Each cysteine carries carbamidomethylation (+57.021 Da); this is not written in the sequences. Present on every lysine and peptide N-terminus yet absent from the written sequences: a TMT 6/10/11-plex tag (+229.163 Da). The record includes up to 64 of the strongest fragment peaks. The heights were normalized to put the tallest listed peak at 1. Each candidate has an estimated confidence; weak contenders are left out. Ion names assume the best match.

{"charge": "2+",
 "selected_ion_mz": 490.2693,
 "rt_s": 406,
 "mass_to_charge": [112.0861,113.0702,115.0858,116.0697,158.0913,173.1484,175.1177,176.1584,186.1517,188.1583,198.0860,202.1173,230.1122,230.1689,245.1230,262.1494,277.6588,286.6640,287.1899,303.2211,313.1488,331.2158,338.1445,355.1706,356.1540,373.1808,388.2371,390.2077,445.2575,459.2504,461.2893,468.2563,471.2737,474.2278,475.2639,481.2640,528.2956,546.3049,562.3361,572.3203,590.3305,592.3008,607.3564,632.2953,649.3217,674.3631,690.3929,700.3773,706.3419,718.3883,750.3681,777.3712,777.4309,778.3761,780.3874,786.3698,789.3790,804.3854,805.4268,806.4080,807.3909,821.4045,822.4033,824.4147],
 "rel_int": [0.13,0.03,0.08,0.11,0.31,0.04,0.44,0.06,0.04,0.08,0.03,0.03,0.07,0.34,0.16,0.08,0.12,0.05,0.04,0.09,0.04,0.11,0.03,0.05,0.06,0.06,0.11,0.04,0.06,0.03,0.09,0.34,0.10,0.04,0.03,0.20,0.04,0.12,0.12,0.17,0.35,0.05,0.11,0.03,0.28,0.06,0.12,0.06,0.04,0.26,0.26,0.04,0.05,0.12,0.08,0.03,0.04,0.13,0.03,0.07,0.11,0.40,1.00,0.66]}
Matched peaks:
ion	m/z
y1	175.1177
b4	590.3305
whole tag	230.1689
y1-NH3	158.0913
y6	649.3217
b5	718.3883
prec-H2O 2+	481.2640
b4-H2O	572.3203
y2-NH3	245.1230
immonium R-NH3	112.0861
a4	562.3361
a5	690.3929
b1	331.2158
b2	388.2371
b3-H2O	471.2737
a1	303.2211
a3	461.2893
y2	262.1494
b5-H2O	700.3773
y3-NH3	373.1808
a6	777.4309
y5	592.3008
y3	390.2077
y4-NH3	474.2278
y6-NH3	632.2953
b6	805.4268
Plausible peptides: {"TGTTQSR": "probable, 95%"}
Error: -5.8 ppm | Explained intensity: 45% | Bond coverage: 5 of 6 | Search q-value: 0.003 | Observed mass: 978.524 Da | Order not fixed by the main ion series: none

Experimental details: They suggest casein labelled with tandem mass tags (TMT) and measured in four runs, possibly as a method or standard test. Enzyme used for proteolysis: trypsin. Note that fragmentation was by HCD.